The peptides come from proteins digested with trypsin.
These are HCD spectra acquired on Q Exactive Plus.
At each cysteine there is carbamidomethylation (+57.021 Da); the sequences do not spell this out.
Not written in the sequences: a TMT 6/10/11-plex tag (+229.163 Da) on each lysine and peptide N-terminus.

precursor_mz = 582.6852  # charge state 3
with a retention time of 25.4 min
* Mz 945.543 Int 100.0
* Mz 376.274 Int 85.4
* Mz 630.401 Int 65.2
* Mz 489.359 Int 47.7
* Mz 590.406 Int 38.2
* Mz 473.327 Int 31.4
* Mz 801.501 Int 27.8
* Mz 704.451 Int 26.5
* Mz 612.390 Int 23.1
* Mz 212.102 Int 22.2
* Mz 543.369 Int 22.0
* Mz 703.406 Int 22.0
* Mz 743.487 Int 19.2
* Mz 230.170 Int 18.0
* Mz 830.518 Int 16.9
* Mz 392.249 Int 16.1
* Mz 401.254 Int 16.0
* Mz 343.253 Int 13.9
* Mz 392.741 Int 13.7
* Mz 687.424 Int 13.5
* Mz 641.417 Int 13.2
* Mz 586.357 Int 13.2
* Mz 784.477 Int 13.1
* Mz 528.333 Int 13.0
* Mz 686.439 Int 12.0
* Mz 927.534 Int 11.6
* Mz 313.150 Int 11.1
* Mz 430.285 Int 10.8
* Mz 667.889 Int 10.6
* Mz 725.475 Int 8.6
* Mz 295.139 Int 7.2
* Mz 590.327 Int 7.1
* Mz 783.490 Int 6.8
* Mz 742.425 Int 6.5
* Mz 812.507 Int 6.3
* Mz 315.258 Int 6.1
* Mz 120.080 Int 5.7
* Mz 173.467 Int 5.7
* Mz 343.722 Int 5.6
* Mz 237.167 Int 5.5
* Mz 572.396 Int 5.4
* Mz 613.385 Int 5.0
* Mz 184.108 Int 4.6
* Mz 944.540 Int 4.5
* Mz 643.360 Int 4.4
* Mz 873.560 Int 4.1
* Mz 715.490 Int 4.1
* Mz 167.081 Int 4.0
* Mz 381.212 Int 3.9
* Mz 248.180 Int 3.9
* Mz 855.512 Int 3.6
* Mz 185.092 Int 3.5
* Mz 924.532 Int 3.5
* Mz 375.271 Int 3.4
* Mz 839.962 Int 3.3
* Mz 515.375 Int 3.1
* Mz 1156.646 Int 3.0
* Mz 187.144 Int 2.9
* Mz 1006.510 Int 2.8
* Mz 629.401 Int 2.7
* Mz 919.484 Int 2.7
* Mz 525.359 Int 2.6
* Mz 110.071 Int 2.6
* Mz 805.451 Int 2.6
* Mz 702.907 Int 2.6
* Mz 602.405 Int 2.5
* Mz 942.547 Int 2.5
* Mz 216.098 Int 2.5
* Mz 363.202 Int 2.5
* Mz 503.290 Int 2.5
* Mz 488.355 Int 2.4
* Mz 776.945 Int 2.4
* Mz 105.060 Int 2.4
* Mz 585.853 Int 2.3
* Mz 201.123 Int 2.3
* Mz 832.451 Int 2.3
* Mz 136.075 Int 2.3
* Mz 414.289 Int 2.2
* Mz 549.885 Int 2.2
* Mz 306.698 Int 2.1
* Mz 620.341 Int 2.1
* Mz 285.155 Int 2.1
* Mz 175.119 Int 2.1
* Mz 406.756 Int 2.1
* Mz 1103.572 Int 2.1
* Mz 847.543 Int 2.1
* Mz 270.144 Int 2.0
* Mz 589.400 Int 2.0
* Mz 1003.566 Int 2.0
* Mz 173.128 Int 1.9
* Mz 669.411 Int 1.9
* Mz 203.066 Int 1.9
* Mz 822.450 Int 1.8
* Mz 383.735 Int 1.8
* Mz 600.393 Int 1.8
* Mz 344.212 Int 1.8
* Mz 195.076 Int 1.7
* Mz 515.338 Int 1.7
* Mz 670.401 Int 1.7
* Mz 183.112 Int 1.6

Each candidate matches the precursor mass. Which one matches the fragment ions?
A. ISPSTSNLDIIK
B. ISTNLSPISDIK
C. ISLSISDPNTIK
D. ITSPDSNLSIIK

Candidate C. Count of matched b and y ions: 4 for A, 5 for B, 15 for C and 3 for D.

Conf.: 99%
Fragment matches: 376.274 [y(1)], 489.359 [y(2)], 590.406 [y(3)], 704.451 [y(4)], 801.501 [y(5)], 401.254 [y(5)++], 1003.566 [y(7)], 343.253 [b(1)], 430.285 [b(2)], 543.369 [b(3)], 630.401 [b(4)], 743.487 [b(5)], 830.518 [b(6)], 945.543 [b(7)], 1156.646 [b(9)], 572.396 [y(3)-H2O], 686.439 [y(4)-H2O], 687.424 [y(4)-NH3], 343.722 [y(4)-H2O++], 344.212 [y(4)-NH3++], 783.490 [y(5)-H2O], 784.477 [y(5)-NH3], 392.249 [y(5)-H2O++], 392.741 [y(5)-NH3++], 525.359 [b(3)-H2O], 612.390 [b(4)-H2O], 725.475 [b(5)-H2O], 812.507 [b(6)-H2O], 927.534 [b(7)-H2O], 315.258 [a(1)], 515.375 [a(3)], 602.405 [a(4)], 715.490 [a(5)], 173.128 [internal SL-CO], 183.112 [internal SL-H2O], 184.108 [internal PN-CO], 201.123 [internal SL], 203.066 [internal SD], 212.102 [internal PN], 216.098 [internal NT], 295.139 [internal PNT-H2O], 313.150 [internal PNT], 230.170 [intact tag]